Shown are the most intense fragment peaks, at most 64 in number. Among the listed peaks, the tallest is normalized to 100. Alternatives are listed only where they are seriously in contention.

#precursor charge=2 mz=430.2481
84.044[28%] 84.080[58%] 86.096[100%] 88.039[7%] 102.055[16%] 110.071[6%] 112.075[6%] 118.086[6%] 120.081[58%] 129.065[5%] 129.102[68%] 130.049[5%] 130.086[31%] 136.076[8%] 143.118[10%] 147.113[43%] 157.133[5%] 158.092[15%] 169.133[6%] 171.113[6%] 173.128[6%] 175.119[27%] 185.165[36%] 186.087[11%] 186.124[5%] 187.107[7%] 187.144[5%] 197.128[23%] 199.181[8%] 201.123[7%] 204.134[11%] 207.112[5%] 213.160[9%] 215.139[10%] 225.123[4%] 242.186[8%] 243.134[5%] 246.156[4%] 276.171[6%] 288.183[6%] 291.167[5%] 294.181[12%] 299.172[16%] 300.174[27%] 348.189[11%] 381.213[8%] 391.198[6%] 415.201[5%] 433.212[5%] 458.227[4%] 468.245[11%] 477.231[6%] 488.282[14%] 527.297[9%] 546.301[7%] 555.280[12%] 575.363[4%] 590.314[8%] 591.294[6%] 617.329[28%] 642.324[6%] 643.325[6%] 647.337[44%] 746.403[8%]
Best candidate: LVGLEGSGK, probability 0.99
Mods: none | Formula: C37H66N10O13 | Precursor mass error: +0.7 ppm | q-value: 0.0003 | Organism: Pisum sativum | Order not fixed by the main ion series: none
Fragment annotation:
- imm L/I, 86.096
- y1-18, 129.102
- imm K-17, 84.080
- y7, 647.337
- y1, 147.113
- a2, 185.165
- y1-17, 130.086
- imm E-18, 84.044
- imm E, 102.055
- y2, 204.134
- y4, 348.189
- b2, 213.160
- y6, 590.314
- y8, 746.403
- a3, 242.186
- y2-17, 187.107
- y5, 477.231
- y3, 291.167
- y2-18, 186.124
Probable co-eluting peptide: FKDVDESSSFK (3+, m/z 430.21): b2 276.171, y2 294.181, y3 381.213, b3 391.198, y4 468.245, y5 555.280

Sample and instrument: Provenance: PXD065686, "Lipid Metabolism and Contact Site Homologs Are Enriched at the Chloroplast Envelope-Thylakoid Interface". The sample originates from Lathyrus oleraceus. Digestion was done with trypsin. Data were collected on Orbitrap Eclipse.